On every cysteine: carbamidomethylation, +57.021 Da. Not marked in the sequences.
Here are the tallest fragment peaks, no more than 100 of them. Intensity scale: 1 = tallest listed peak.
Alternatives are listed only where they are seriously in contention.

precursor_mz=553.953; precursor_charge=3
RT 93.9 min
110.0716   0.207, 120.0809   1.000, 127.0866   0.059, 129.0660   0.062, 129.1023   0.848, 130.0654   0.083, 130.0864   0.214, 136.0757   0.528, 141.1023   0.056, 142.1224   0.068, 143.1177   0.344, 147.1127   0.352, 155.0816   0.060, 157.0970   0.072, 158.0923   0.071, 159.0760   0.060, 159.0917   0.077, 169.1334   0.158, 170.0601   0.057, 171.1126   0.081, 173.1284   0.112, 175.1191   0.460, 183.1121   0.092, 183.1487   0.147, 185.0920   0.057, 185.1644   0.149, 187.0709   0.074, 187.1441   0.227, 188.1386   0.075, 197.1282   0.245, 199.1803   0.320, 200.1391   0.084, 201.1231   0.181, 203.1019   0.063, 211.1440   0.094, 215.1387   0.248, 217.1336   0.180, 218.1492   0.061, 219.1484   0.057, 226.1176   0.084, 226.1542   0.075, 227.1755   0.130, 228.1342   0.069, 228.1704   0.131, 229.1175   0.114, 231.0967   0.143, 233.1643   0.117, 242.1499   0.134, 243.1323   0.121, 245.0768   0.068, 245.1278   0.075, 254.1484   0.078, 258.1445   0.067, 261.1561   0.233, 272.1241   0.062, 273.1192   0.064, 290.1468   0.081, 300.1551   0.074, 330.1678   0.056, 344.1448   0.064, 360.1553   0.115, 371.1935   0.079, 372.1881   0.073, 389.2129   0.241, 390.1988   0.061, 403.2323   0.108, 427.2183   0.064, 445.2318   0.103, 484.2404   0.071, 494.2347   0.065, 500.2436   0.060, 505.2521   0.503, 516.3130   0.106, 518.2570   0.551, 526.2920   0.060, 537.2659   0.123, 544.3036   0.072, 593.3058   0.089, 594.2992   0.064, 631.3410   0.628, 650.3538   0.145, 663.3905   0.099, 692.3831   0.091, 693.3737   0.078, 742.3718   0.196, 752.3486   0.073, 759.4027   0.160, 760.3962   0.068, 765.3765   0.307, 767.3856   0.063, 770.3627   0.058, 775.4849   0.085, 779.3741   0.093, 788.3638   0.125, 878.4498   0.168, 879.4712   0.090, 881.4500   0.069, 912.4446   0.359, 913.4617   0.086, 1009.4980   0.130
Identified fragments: y1 = 175.1191; y2 = 290.1468; y3 = 389.2129; y4 = 518.2570; y5 = 631.3410; y6 = 759.4027; b2 = 215.1387; b4 = 445.2318; b5 = 544.3036; b7 = 788.3638; y1-NH3 = 158.0923; y2-NH3 = 273.1192; y3-NH3 = 372.1881; y4-H2O = 500.2436; y6-NH3 = 742.3718; y6-H2O(2+) = 371.1935; y13-NH3(2+) = 765.3765; b2-H2O = 197.1282; b4-H2O = 427.2183; b5-H2O = 526.2920; b7-H2O = 770.3627; a2 = 187.1441; internal-TEV = 330.1678; internal-VED = 344.1448
Sequence: LTTEVEDLQIEVDR
Certainty: very strong
Modifications: none; Formula: C70H118N18O28; Calculated monoisotopic mass: 1658.8363 Da; Share of listed intensity explained: 28%; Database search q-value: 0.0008; Protein: Myosin heavy chain, muscle (GEV33_005107, A0A8J6HQ90); Residues: 1823-1836; Observed mass: 1658.837 Da; Order not fixed by the main ion series: L1-T2, T3-E4, E6-D7

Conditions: This one is from Tenebrio molitor. Digested with trypsin. Fragmentation by HCD; spectra measured on Q Exactive HF.